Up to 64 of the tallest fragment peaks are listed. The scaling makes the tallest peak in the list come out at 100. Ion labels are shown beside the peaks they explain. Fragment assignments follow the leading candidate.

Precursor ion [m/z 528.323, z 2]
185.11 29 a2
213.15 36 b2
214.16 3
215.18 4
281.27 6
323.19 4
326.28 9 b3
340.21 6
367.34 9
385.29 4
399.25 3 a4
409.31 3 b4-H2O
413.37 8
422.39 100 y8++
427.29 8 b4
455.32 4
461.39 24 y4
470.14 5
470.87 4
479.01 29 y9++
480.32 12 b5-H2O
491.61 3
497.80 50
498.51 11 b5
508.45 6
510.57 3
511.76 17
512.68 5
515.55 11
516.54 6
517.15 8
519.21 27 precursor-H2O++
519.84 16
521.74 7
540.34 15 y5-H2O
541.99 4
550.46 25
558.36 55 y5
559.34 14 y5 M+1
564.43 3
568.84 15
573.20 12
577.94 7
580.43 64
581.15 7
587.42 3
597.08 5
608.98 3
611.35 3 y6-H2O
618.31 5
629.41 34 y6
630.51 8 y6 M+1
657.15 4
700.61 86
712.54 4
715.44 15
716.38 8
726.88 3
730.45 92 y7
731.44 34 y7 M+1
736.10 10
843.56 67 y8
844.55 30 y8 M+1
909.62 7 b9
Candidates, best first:
* VLITAPAKDK 99%
Molecular formula: C48H86N12O14
Calculated mass: 1054.6386 Da
Cleavages seen: 7 of 9
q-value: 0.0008
Source protein: Glyceraldehyde-3-phosphate dehydrogenase A, chloroplastic (GAPA, P50362)
Taxon: Chlamydomonas reinhardtii
Order not shown by the fragments: A7-D9

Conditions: Taxon: Chlamydomonas reinhardtii. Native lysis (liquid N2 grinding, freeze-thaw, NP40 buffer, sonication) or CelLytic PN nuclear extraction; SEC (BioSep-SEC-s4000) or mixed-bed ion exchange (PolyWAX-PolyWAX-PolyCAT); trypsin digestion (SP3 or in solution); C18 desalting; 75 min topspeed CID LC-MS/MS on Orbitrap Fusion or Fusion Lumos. The enzyme used for digestion was trypsin. Fragment m/z values are accurate only to about 0.5.